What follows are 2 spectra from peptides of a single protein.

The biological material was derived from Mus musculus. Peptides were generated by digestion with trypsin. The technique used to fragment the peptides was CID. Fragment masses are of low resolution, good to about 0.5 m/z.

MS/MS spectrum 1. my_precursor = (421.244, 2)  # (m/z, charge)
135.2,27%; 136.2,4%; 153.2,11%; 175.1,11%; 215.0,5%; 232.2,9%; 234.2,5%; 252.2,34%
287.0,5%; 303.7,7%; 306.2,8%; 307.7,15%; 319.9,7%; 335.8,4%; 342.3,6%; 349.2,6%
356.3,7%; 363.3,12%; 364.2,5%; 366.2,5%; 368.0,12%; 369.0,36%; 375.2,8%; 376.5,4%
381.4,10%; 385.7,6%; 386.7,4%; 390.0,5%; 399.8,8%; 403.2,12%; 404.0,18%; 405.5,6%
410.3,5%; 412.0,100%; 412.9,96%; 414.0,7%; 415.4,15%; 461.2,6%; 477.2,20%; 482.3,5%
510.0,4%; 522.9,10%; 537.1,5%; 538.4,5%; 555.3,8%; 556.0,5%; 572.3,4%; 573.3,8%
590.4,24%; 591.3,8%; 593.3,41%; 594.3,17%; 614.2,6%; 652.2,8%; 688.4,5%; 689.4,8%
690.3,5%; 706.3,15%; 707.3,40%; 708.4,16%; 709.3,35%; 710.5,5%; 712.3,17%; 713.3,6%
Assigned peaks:
ion	m/z
precursor-H2O++	412.0
y5+	593.3
y6+	707.3
y2+	252.2
y1-H2O+	135.2
b5+	590.4
y5+ 13C	594.3
y6+ 13C	708.4
y3-H2O+	363.3
y1+	153.2
y3+	381.4
b2-NH3+	232.2
b5-NH3+	573.3
b6+	689.4
b5+ 13C	591.3
b4+	461.2
y2-H2O+	234.2
b5-H2O+	572.3
Sequence: K[+6.0201]NPDEVK[+6.0201], probability 0.99

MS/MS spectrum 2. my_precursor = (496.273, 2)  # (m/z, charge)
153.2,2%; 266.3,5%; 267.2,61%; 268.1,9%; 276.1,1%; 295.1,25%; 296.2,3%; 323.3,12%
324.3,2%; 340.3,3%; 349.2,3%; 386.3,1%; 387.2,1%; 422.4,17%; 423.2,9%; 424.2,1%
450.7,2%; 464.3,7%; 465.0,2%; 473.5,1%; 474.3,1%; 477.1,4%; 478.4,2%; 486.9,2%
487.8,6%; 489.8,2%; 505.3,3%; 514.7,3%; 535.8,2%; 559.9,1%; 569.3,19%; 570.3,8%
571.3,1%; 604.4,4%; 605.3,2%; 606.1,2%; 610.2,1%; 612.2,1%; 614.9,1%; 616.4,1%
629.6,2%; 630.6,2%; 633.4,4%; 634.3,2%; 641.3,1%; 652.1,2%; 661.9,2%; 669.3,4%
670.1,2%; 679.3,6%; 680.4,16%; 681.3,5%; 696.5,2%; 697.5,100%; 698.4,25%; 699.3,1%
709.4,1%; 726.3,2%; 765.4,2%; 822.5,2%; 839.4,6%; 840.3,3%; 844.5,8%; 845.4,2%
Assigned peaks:
ion	m/z
y6+	697.5
a2+	267.2
y6+ 13C	698.4
b2+	295.1
y5+	569.3
y4+	422.4
y6-NH3+	680.4
y3+	323.3
b3+	423.2
b4+	570.3
y7+	844.5
b7+	839.4
y6-NH3+ 13C	681.3
y2+	266.3
b5+	669.3
y6++	349.2
b7+ 13C	840.3
y7+ 13C	845.4
y1+	153.2
b5+ 13C	670.1
b6+	726.3
b4+ 13C	571.3
b3+ 13C	424.2
Sequence: FFQM[+15.9949]VGLK[+6.0201], probability 0.99

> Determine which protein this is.
Parvalbumin alpha (Pvalb, P32848).

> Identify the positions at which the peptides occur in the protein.
FFQMVGLK (30-37), KNPDEVK (39-45).

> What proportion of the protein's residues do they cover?
Covered: 15 of 110 residues = 14%.